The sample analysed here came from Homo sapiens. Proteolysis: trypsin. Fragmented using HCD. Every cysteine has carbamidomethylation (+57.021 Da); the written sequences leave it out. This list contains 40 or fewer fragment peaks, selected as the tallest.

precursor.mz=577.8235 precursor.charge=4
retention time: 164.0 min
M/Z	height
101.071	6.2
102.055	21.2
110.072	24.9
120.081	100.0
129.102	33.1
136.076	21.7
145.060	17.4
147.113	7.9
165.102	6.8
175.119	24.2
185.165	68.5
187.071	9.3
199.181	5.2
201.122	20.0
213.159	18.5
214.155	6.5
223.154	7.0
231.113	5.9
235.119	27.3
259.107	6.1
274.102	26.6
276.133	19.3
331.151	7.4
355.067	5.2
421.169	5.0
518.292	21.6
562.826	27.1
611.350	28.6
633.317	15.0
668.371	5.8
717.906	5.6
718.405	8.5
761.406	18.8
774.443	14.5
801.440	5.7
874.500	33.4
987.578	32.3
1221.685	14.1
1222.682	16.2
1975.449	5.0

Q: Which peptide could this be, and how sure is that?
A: VLSGEFQIVNPHLLKDLTER
Match confidence: 99%

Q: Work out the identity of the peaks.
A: 120.081 immonium F | 185.165 a2 | 874.500 y7 | 987.578 y8 | 611.350 y10^2+ | 235.119 internal PH | 562.826 y9^2+ | 274.102 internal SGE | 110.072 immonium H | 175.119 y1 | 518.292 y4 | 102.055 immonium E | 201.122 internal LS | 276.133 internal FQ | 761.406 y6 | 213.159 b2 | 145.060 internal SG | 1222.682 y10 iso1 | 633.317 b6 | 774.443 b14^2+ | 1221.685 y10 | 187.071 internal GE | 718.405 y12^2+ iso1 | 101.071 immonium Q | 668.371 y11^2+ | 717.906 y12^2+ | 421.169 internal SGEF

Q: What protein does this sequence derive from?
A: Ribonucleoside-diphosphate reductase large subunit (RRM1, P23921), residues 629 to 648.

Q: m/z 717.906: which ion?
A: At m/z 717.906: y12^2+, corresponding to the last 12 residues (VNPHLLKDLTER), charge 2+.

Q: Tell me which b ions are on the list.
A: b2, b6 and b14.

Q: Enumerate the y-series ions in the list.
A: y1, y4, y6, y7, y8, y9, y10, y11 and y12.